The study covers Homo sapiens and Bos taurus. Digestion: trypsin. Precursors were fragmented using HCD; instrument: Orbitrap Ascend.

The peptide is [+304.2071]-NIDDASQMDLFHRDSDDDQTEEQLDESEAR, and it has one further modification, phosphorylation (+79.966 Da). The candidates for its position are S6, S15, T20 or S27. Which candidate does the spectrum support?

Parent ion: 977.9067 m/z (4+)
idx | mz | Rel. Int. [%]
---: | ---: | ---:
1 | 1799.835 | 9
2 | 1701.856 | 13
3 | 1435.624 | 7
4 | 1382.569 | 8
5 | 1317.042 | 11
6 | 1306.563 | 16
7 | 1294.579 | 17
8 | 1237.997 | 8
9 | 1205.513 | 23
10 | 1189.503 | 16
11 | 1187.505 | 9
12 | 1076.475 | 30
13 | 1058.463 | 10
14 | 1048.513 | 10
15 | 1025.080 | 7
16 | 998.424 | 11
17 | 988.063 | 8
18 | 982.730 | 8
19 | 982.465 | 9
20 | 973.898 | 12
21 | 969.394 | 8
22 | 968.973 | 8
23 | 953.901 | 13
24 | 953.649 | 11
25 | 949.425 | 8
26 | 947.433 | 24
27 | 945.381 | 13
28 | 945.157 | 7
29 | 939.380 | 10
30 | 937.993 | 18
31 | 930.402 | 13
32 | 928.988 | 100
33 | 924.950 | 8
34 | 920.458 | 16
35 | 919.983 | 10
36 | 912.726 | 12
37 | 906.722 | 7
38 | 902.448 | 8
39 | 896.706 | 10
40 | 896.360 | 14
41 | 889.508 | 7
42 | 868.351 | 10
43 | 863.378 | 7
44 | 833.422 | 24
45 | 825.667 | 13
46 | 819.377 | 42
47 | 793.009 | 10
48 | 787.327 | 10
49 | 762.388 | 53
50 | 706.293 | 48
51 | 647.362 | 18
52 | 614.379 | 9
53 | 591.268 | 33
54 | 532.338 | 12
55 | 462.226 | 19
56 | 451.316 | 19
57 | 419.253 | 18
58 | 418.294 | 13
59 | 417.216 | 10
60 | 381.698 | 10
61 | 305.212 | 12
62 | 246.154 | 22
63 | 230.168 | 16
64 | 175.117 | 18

The position is S15, as in [+304.2071]-NIDDASQMDLFHRDS[+79.9663]DDDQTEEQLDESEAR. Supporting ion data: b18^3 at 825.667, b19^3 at 868.351 and y11 at 1306.563. Fit: S15, not T20. Compatible with b6 at 920.458, b7 at 1048.513 and b9 at 1294.579: S15. Not compatible: S6. Looking at y5 at 591.268, y6 at 706.293 and y7 at 819.377, the match is with S15, not with S27.

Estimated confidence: 99%
Peak annotations: 175.117 y1, 246.154 y2, 305.212 whole tag, 419.253 b1, 462.226 y4, 532.338 b2, 591.268 y5, 647.362 b3, 706.293 y6, 762.388 b4, 787.327 b17^3, 819.377 y7, 825.667 b18^3, 833.422 b5, 868.351 b19^3, 902.448 b6-H2O, 920.458 b6, 930.402 y8-NH3, 947.433 y8, 988.063 b22^3, 1048.513 b7, 1058.463 y9-H2O, 1076.475 y9, 1187.505 y10-H2O, 1205.513 y10, 1237.997 b18^2, 1294.579 b9, 1306.563 y11